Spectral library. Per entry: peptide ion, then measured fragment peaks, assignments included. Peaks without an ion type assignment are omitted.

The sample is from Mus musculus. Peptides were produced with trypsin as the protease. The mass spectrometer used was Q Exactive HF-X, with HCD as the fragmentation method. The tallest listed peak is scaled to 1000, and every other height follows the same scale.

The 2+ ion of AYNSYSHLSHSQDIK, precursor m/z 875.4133
[129.102, 371] y1-H2O,[130.086, 183] y1-NH3,[136.076, 374] imm. Y,[147.113, 486] y1,[174.087, 52] int. NS-CO,[202.082, 144] int. NS,[207.113, 620] a2,[235.108, 474] b2
[242.186, 107] y2-H2O,[260.197, 1000] y2,[331.123, 116] int. SQD,[347.136, 75] int. YNS-H2O,[349.151, 220] b3,[365.145, 92] int. YNS,[375.224, 245] y3,[408.188, 55] a4
[418.172, 249] b4-H2O,[436.182, 279] b4,[468.182, 76] int. HSQD,[486.258, 59] y4-NH3,[503.284, 111] y4,[590.314, 398] y5,[657.825, 76] y11(2+),[688.300, 76] b12(2+)
[727.373, 268] y6,[737.307, 228] b13-NH3(2+),[745.818, 993] b13(2+),[758.361, 288] y13(2+),[814.405, 695] y7,[866.906, 410] parent-NH3(2+),[908.420, 123] a8,[927.489, 373] y8
[936.421, 315] b8,[1023.454, 175] b9,[1064.548, 313] y9,[1142.491, 151] b10-H2O,[1151.580, 523] y10,[1160.510, 109] b10,[1229.536, 45] b11-H2O,[1247.542, 67] b11
[1314.642, 193] y11,[1375.592, 52] b12,[1383.664, 27] y12-H2O,[1401.681, 146] y12,[1490.629, 378] b13,[1515.716, 107] y13,[1603.709, 51] b14
Chance of being right: 0.99